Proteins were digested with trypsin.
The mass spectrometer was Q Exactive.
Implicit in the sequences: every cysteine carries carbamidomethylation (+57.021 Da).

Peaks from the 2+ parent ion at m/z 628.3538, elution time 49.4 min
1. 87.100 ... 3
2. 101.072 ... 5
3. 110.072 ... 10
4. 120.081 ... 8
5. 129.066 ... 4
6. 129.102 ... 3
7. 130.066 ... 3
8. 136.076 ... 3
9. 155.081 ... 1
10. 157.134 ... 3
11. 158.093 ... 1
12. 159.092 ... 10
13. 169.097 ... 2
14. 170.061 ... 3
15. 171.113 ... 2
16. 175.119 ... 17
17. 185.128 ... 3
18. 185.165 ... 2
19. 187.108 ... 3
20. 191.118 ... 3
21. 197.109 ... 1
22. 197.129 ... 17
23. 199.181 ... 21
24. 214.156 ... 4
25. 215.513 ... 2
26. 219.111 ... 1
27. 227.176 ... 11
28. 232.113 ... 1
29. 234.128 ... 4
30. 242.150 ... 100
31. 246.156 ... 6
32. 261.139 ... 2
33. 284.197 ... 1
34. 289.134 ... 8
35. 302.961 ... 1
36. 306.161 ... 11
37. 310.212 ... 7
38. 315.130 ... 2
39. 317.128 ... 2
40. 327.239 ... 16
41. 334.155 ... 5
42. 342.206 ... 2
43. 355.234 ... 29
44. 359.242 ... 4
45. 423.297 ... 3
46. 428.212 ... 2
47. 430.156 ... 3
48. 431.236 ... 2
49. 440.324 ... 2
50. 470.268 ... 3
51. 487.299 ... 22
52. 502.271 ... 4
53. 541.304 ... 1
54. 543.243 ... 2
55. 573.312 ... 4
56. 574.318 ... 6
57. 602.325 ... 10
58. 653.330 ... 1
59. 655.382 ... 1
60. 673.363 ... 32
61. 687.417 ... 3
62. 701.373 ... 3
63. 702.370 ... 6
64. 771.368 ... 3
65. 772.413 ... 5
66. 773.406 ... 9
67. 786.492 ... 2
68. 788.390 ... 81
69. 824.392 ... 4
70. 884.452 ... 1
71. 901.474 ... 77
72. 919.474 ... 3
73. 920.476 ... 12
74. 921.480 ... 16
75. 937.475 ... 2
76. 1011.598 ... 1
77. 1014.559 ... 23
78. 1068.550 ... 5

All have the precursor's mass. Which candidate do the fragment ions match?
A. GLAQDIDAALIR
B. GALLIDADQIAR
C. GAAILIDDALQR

Option B.

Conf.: almost certain
Labelled peaks:
* 101.072 = a2
* 129.066 = b2
* 157.134 = int AL-CO
* 158.093 = y1-NH3
* 175.119 = y1
* 185.128 = int AL
* 199.181 = int LL-CO
* 214.156 = a3
* 227.176 = int LL
* 242.150 = b3
* 246.156 = y2
* 315.130 = int ADQ
* 327.239 = a4
* 355.234 = b4
* 359.242 = y3
* 428.212 = int ADQI
* 430.156 = int DADQ
* 470.268 = y4-NH3
* 487.299 = y4
* 602.325 = y5
* 673.363 = y6
* 771.368 = y7-NH3
* 788.390 = y7
* 884.452 = y8-NH3
* 901.474 = y8
* 1014.559 = y9
Another precursor seems to contribute: WFFAQAAAGGAR, charge 2, m/z 626.81; its peaks: b2 334.155, y5 431.236, y6 502.271, y7 573.312, y8 701.373, y10 919.474